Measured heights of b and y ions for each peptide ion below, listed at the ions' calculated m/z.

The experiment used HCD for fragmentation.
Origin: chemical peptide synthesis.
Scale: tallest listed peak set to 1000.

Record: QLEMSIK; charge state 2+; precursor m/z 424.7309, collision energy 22
147.113 | 430 [y1];
242.150 | 81 [b2];
260.197 | 187 [y2];
304.160 | 76 [y5++];
347.229 | 879 [y3];
360.702 | 41 [y6++];
371.193 | 18 [b3];
478.269 | 742 [y4];
607.312 | 1000 [y5];
702.349 | 28 [b6];
720.396 | 143 [y6]

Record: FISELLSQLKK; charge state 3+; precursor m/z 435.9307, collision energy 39
147.113 | 425 [y1];
261.160 | 322 [b2];
275.208 | 505 [y2];
358.737 | 65 [y6++];
388.292 | 302 [y3];
415.279 | 106 [y7++];
516.350 | 119 [y4];
603.382 | 1000 [y5];
716.466 | 610 [y6];
829.551 | 388 [y7];
958.593 | 84 [y8];
1045.625 | 68 [y9]

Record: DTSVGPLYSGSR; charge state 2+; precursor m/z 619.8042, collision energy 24
175.119 | 9 [y1];
217.082 | 80 [b2];
262.151 | 7 [y2];
304.114 | 98 [b3];
319.172 | 25 [y3];
390.206 | 88 [y7++];
403.182 | 48 [b4];
406.204 | 87 [y4];
418.717 | 119 [y8++];
460.204 | 114 [b5];
468.251 | 66 [y9++];
511.767 | 116 [y10++];
562.291 | 8 [y11++];
569.268 | 79 [y5];
670.341 | 16 [b7];
682.352 | 14 [y6];
779.405 | 411 [y7];
833.404 | 17 [b8];
836.426 | 1000 [y8];
935.495 | 126 [y9];
1022.527 | 116 [y10]

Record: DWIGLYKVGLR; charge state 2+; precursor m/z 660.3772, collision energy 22
175.119 | 109 [y1];
288.203 | 46 [y2];
302.114 | 872 [b2];
345.224 | 195 [y3];
415.198 | 250 [b3];
444.293 | 141 [y4];
453.282 | 354 [y8++];
472.219 | 211 [b4];
509.824 | 879 [y9++];
572.388 | 198 [y5];
585.303 | 167 [b5];
602.864 | 1000 [y10++];
735.451 | 433 [y6];
748.366 | 86 [b6];
848.535 | 107 [y7];
876.461 | 26 [b7];
905.557 | 793 [y8];
975.530 | 79 [b8];
1018.641 | 191 [y9];
1145.635 | 45 [b10]

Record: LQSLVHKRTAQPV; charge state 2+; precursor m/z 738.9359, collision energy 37
118.086 | 28 [y1];
215.139 | 1000 [y2];
242.150 | 565 [b2];
329.182 | 487 [b3];
442.266 | 68 [b4];
468.772 | 84 [y8++];
518.307 | 43 [y9++];
567.841 | 49 [b10++];
574.849 | 34 [y10++];
618.365 | 101 [y11++];
631.870 | 241 [b11++];
671.383 | 250 [y6];
678.393 | 64 [b6];
680.396 | 48 [b12++];
682.394 | 47 [y12++];
799.478 | 354 [y7];
806.488 | 37 [b7];
936.537 | 882 [y8];
1035.606 | 470 [y9];
1134.674 | 95 [b10];
1148.690 | 122 [y10];
1235.722 | 670 [y11];
1262.733 | 258 [b11]

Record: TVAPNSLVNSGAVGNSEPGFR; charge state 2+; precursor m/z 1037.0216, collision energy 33
175.119 | 108 [y1];
201.123 | 207 [b2];
272.160 | 32 [b3];
322.187 | 33 [y2];
379.209 | 32 [y3];
476.262 | 1000 [y4];
570.288 | 24 [b6];
605.304 | 46 [y5];
683.372 | 30 [b7];
692.336 | 112 [y6];
806.379 | 46 [y7];
863.401 | 617 [y8];
901.445 | 225 [y18++];
936.964 | 41 [y19++];
962.469 | 255 [y9];
1033.506 | 107 [y10];
1090.528 | 385 [y11];
1177.560 | 346 [y12];
1291.603 | 751 [y13];
1390.671 | 348 [y14];
1503.755 | 98 [y15];
1590.787 | 43 [y16]